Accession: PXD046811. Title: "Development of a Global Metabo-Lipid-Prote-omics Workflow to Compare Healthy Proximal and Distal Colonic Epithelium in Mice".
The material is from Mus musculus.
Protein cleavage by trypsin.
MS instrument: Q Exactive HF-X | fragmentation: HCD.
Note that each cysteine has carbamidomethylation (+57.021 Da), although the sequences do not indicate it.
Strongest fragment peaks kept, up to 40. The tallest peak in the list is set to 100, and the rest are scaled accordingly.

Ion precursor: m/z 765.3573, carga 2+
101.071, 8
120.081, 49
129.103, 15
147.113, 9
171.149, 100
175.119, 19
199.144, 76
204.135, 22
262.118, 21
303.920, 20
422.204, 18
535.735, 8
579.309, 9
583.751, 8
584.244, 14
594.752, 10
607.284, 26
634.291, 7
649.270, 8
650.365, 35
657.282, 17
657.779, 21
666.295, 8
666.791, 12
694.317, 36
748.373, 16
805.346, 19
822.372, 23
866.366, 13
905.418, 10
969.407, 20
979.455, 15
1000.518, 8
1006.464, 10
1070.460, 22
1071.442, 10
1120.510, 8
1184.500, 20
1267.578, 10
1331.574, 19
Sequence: VVFNTM(ox)QSGQW(diox)GK (very likely, 90%)
Theoretical neutral mass: 1528.6980 Da
Precursor error: +1.3 ppm
Intensity explained: 79%
Cleavages seen: 10 of 12
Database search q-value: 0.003
Marked peaks: y1 147.113; y2 204.135; y3 422.204; y5 607.284; y6 694.317; y7 822.372; y8 969.407; y9 1070.460; y9^2+ 535.735; y10 1184.500; y11 1331.574; y11^2+ 666.295; b2 199.144; y1-18 129.103; y7-17 805.346; y9-64 1006.464; y10-64 1120.510; y10-18^2+ 583.751; y10-17^2+ 584.244; y11-64 1267.578; y11-64^2+ 634.291; y11-18^2+ 657.282; y11-17^2+ 657.779; b8-18 905.418; a2 171.149; int(FN) 262.118; imm Q 101.071; imm F 120.081; y11^2+ 13C 666.791